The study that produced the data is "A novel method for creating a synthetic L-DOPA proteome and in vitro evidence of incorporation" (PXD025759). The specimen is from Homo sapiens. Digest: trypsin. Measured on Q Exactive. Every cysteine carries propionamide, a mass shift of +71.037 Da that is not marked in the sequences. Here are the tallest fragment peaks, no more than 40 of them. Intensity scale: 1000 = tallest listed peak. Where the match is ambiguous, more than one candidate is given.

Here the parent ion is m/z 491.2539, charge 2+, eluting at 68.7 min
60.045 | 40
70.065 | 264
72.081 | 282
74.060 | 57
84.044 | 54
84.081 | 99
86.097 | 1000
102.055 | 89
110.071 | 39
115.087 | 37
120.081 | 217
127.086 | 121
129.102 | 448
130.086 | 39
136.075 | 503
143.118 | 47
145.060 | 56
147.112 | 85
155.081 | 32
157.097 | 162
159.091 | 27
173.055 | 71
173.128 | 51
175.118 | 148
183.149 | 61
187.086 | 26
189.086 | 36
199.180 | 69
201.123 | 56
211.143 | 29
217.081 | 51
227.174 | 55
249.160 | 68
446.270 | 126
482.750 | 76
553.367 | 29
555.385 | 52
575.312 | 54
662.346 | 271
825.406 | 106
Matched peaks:
- 175.118: y1
- 446.270: y4
- 575.312: y5
- 662.346: y6
- 825.406: y7
- 157.097: b1
- 129.102: a1
- 173.128: SL-CO internal
- 189.086: SE-CO internal
- 201.123: SL internal
- 217.081: SE internal
- 60.045: immonium S
- 84.044: immonium E-H2O
- 86.097: immonium L/I
- 102.055: immonium E
- 136.075: immonium Y
Best match: (+43.01)-LYSESLAR, probability 90%
PTMs: carbamylation on the N-terminus | Molecular formula: C42H68N12O15 | Calculated monoisotopic mass: 980.4927 Da | Precursor mass error: +0.5 ppm | Matched intensity: 62% | Observed mass: 980.493 Da | Order not shown by the fragments: S5-A7